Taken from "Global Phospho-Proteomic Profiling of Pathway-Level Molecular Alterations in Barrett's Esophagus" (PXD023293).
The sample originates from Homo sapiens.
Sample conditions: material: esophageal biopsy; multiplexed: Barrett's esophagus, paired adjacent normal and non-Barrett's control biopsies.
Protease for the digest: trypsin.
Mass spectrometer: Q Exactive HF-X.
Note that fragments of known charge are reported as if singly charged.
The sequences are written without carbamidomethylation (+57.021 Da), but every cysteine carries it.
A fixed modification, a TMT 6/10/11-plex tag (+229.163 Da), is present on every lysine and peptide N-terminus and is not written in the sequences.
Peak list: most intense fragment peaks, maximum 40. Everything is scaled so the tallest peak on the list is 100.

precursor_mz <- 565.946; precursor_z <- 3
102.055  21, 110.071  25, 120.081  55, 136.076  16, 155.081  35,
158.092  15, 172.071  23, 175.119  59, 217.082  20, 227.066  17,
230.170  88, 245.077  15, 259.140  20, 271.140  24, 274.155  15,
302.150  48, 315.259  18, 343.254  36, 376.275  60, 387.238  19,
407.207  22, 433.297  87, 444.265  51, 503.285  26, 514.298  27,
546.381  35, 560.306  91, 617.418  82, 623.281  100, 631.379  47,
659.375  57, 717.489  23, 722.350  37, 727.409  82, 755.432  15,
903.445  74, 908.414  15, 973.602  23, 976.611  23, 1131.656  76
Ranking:
1. ICGVEDAVSEMTR	99%
Mods: only the fixed ones; Elemental formula: C66[13C]4H119N18[15N]O25S2; Theoretical neutral mass: 1694.8170 Da; Explained intensity: 45%; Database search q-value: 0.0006; Protein match: Phosphoserine phosphatase (PSPH, P78330); Organism: Homo sapiens; Observed mass: 1694.816 Da
Fragment ions:
* 175.119 = y1
* 407.207 = y3
* 623.281 = y5
* 722.350 = y6
* 908.414 = y8
* 343.254 = b1
* 503.285 = b2
* 560.306 = b3
* 659.375 = b4
* 903.445 = b6
* 158.092 = y1-NH3
* 259.140 = y2-NH3
* 315.259 = a1
* 631.379 = a4
* 102.055 = imm(E)
* 230.170 = cleaved tag